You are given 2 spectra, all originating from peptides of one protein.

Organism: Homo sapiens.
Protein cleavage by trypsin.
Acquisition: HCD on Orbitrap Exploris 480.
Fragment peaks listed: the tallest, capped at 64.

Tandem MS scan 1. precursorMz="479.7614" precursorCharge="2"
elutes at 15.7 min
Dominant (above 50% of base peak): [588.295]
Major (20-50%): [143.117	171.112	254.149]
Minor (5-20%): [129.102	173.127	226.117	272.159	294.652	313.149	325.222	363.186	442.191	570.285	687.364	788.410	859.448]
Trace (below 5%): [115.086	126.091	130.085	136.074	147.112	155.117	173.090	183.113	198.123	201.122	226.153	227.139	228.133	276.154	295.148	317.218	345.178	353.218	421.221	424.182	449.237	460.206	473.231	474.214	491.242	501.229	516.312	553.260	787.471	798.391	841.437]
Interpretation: VATVPQSEK
Confidence: very strong, 99%
Alternatives: nothing close
Annotated peaks: 588.30 [y5], 143.12 [a2], 171.11 [b2], 254.15 [b3-H2O], 788.41 [y7], 363.19 [y3], 859.45 [y8], 272.16 [b3], 173.13 [int TV-CO], 226.12 [int PQ], 687.36 [y6], 294.65 [y5^2], 442.19 [int PQSE], 570.29 [y5-H2O], 313.15 [int PQS], 129.10 [y1-H2O], 147.11 [y1], 421.22 [y8-H2O^2], 353.22 [b4-H2O], 201.12 [int TV], 841.44 [y8-H2O], 491.24 [y4], 183.11 [int TV-H2O], 173.09 [int AT], 474.21 [y4-NH3], 198.12 [int PQ-CO], 130.09 [y1-NH3], 276.15 [y2], 345.18 [y3-H2O], 473.23 [y4-H2O]

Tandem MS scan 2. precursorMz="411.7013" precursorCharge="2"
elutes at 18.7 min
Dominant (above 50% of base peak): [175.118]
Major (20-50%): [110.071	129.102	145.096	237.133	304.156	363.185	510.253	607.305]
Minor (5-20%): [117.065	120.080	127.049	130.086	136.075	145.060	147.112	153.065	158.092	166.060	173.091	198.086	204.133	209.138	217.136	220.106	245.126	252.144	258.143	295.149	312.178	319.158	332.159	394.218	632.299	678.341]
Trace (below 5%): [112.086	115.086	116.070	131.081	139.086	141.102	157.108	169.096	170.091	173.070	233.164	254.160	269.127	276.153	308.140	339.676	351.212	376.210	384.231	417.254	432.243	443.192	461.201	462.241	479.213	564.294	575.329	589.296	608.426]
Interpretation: GSAPFSEK
Confidence: very strong, 99%
Alternatives: nothing close
Annotated peaks: 607.31 [y5], 304.16 [y5^2], 129.10 [y1-H2O], 363.19 [y3], 510.25 [y4], 198.09 [b3-H2O], 147.11 [y1], 295.15 [y5-H2O^2], 120.08 [immonium F], 145.06 [b2], 678.34 [y6], 130.09 [y1-NH3], 117.07 [a2], 127.05 [b2-H2O], 332.16 [int PFS], 258.14 [y2-H2O], 461.20 [int PFSE], 589.30 [y5-H2O], 276.15 [y2], 339.68 [y6^2]

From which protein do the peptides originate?
Death-inducer obliterator 1 (DIDO1, Q9BTC0).